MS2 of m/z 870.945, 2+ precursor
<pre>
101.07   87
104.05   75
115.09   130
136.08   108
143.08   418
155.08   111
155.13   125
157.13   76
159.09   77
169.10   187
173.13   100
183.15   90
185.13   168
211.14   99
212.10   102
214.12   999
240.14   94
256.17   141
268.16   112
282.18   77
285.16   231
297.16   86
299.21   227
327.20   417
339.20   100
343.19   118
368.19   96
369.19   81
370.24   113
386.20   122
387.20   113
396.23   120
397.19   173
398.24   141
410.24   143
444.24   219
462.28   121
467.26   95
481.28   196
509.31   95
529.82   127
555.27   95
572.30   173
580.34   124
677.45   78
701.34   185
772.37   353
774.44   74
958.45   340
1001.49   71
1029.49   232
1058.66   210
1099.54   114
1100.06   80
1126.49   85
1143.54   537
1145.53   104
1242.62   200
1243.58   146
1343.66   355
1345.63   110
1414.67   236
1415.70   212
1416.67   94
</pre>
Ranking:
1) AAALATVNAWAEQTGMK(+8) - high
PTMs: a heavy SILAC label on K17
Molecular formula: C69[13C]6H121N19[15N]2O24S
Intensity explained: 64%
Bonds covered: 14 of 16
Measured neutral mass: 1739.875 Da
Peak labels: 101.07: immonium Q | 104.05: immonium M | 115.09: a2 | 143.08: b2 | 155.13: y1 | 157.13: internal AL-28 | 159.09: immonium W | 185.13: internal AL | 214.12: b3 | 256.17: internal AAL | 285.16: internal VNA | 299.21: a4 | 327.20: b4 | 343.19: y3 | 370.24: a5 | 386.20: internal ATVN | 398.24: b5 | 444.24: y4 | 481.28: b6-18 | 555.27: y5-17 | 572.30: y5 | 580.34: b7-18 | 701.34: y6 | 772.37: y7 | 958.45: y8 | 1029.49: y9 | 1143.54: y10 | 1242.62: y11 | 1343.66: y12 | 1414.67: y13

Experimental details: This one is from Homo sapiens. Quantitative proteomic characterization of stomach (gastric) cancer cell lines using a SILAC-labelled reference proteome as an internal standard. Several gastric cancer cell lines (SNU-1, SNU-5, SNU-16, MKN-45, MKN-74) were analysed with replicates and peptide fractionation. The sample: strain: SNU-1; material: cells; health: stomach cancer; fraction: fraction 7. Enzyme: trypsin. The fragmentation method was HCD, and the measurements were made on Q Exactive.